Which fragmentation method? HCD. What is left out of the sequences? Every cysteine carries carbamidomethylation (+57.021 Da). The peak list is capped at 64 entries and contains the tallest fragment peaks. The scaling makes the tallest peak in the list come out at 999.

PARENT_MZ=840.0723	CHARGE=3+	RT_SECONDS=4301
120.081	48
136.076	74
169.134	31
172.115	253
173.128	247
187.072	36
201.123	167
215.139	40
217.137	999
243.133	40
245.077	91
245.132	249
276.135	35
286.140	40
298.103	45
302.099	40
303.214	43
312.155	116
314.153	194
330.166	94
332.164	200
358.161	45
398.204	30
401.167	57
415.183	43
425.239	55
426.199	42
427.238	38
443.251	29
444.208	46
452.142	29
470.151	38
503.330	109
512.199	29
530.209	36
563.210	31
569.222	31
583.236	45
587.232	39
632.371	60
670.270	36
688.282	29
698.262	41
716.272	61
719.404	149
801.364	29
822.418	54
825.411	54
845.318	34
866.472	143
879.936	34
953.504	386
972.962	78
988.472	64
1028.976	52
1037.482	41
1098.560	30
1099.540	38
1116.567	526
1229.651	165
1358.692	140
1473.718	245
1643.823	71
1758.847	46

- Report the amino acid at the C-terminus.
  Lysine, K.

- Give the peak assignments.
  120.081 is immonium F; 136.076 is immonium Y; 173.128 is internal-IS-CO; 187.072 is internal-EG; 201.123 is internal-IS; 215.139 is internal-LE-CO; 217.137 is a2; 243.133 is internal-LE; 245.077 is internal-ED; 245.132 is b2; 286.140 is internal-DGL; 302.099 is internal-GED; 303.214 is y2; 312.155 is internal-SLE-H2O; 314.153 is b3-H2O; 330.166 is internal-SLE; 332.164 is b3; 358.161 is internal-LDE; 401.167 is internal-DGLD; 415.183 is internal-EDGL; 427.238 is b4-H2O; 443.251 is internal-ISLE; 503.330 is y4; 632.371 is y5; 719.404 is y6; 822.418 is y14^2; 866.472 is y7; 879.936 is y15^2; 953.504 is y8; 972.962 is y17^2; 1028.976 is y18-NH3^2; 1037.482 is y18^2; 1098.560 is y9-H2O; 1099.540 is y9-NH3; 1116.567 is y9; 1229.651 is y10; 1358.692 is y11; 1473.718 is y12; 1643.823 is y14; 1758.847 is y15

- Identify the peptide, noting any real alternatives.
  MISLEGEDGLDEIYSFSESLRK, near certain, 99%